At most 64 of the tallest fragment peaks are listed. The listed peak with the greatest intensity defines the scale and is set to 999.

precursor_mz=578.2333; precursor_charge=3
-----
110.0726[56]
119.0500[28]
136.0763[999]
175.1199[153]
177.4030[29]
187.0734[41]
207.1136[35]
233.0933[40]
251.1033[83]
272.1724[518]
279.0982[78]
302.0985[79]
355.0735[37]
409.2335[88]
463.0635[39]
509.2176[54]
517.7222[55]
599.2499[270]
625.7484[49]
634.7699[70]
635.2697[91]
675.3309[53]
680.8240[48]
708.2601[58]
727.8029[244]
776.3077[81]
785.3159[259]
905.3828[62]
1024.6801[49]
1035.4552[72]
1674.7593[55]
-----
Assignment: YN[Deamidated]GEAYEDDEHHPR
Probability: 0.99
Mods: deamidation on N2
Formula: C73H97N21O29
Calculated mass: 1731.6761 Da
From protein: DnaJ homolog subfamily A member 1 (DNAJA1, P31689)
Protein positions: 376-389
Residues whose order the peaks leave open: G3-E4, E10-H11
Assignments:
110.0726,H immonium
136.0763,Y immonium
175.1199,y1
187.0734,GE internal
251.1033,a2
272.1724,y2
279.0982,b2
302.0985,N[Deamidated]GE internal
409.2335,y3
517.7222,y8^2
599.2499,y9^2
634.7699,y10^2
635.2697,y10^2 isotope
675.3309,y5
727.8029,y12^2
776.3077,y13-H2O^2
785.3159,y13^2
905.3828,y7

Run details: The sample under study is from Homo sapiens. Precursor fragmentation: HCD.